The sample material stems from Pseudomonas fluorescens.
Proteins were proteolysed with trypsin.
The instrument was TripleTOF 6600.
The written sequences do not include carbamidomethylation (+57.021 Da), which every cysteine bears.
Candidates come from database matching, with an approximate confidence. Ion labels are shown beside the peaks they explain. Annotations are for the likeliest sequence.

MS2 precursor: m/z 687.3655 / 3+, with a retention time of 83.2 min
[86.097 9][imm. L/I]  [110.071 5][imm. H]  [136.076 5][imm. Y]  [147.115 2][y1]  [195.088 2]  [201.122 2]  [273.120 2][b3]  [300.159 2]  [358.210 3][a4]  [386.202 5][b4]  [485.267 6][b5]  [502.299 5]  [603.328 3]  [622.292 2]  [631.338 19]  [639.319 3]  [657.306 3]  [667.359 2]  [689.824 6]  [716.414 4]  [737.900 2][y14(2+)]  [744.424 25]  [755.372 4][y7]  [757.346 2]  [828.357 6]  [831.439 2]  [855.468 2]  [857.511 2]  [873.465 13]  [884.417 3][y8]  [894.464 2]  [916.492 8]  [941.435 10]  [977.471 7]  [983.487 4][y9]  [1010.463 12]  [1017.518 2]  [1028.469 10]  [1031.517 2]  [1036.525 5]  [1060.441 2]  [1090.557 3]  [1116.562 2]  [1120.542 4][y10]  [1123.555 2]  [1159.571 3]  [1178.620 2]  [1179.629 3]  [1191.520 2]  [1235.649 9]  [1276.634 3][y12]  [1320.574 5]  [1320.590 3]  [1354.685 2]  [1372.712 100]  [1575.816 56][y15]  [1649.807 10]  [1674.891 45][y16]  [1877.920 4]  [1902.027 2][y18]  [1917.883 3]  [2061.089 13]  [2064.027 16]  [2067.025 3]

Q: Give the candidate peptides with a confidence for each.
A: GTNLVTVVGVHVEPFGGYSK - 99%

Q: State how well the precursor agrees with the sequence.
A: The error is +0.4 ppm, given a calculated m/z of 687.3652.

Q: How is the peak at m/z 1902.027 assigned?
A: The ion y18 accounts for m/z 1902.027: the last 18 residues (NLVTVVGVHVEPFGGYSK), charge 1+.